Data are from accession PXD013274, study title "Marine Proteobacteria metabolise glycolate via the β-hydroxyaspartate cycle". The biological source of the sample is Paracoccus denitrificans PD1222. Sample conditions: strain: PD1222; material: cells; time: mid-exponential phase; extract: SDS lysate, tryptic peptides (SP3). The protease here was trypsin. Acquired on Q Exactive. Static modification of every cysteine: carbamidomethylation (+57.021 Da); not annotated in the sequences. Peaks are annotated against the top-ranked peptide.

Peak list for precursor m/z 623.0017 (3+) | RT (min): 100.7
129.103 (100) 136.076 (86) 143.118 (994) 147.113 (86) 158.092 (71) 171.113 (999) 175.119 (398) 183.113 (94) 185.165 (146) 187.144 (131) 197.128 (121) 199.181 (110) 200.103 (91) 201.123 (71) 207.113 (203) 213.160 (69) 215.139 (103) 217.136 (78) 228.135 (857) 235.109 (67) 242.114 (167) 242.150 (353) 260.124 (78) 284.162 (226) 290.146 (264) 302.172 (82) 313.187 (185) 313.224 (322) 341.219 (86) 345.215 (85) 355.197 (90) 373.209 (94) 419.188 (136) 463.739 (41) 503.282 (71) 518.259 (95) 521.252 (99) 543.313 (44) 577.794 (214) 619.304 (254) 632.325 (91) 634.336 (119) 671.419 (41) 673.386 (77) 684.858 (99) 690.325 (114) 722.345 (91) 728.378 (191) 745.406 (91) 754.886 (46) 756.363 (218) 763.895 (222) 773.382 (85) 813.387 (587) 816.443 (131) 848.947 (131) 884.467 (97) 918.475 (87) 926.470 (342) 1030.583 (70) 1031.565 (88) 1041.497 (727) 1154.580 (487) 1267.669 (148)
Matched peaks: b2+ at 171.113; a2+ at 143.118; b3+ at 228.135; y9+ at 1041.497; y7+ at 813.387; y10+ at 1154.580; y1+ at 175.119; int. AGL at 242.150; y8+ at 926.470; a4+ at 313.224; y2+ at 290.146; y5+ at 619.304; int. STL-H2O at 284.162; y14++ at 763.895; y6+ at 756.363; y10++ at 577.794; y13++ at 728.378; int. AGLA at 313.187; int. AST-H2O at 242.114; y11+ at 1267.669; y3+ at 419.188; y16++ at 848.947; int. TL-CO at 187.144; int. TL-H2O at 197.128; y11++ at 634.336; int. TL at 215.139; y9++ at 521.252; y12++ at 684.858; y17++ at 884.467; y4+ at 518.259; int. LAST at 373.209; int. TV-H2O at 183.113; b4+ at 341.219; int. STL at 302.172; int. AST at 260.124; y1-NH3+ at 158.092; int. TV at 201.123; y14-H2O++ at 754.886; y8++ at 463.739
Best hit: VAGLASTLIDLGHTVEDR (prob. 99%)
Calculated monoisotopic mass: 1865.9847 Da; Error: -0.8 ppm; Bonds covered: 17 of 17; Protein's organism: Paracoccus denitrificans